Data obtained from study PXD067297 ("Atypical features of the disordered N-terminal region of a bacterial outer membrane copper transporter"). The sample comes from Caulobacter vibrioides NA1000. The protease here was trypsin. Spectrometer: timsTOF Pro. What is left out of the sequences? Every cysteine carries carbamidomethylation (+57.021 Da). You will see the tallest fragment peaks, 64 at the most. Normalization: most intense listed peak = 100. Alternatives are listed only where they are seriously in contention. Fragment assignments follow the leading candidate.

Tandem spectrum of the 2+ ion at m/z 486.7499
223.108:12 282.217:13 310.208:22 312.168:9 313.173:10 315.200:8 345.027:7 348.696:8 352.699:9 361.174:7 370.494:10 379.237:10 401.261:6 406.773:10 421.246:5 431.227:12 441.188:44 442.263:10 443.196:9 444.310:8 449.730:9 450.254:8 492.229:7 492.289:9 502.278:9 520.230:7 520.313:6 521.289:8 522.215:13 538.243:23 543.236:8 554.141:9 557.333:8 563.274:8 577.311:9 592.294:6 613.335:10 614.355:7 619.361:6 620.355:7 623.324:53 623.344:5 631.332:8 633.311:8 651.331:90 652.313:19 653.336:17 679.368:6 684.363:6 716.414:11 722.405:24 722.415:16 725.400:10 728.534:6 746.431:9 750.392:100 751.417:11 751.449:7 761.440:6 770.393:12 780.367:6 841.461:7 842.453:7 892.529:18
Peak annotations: {"223.108": "y2 +FG", "841.461": "y8", "441.188": "b4", "538.243": "b5 +P", "651.331": "b6 +L", "750.392": "b7 +V", "520.230": "b5-H2O", "633.311": "b6-H2O", "722.405": "a7"}
Ranking:
1) MATHPLVFG (confidence 0.95)
Formula: C45H69N11O11S | Theoretical neutral mass: 971.4899 Da | Intensity explained: 36% | Protein's organism: Caulobacter vibrioides | Observed mass: 971.485 Da | Order taken from the database: A2-H4, F8-G9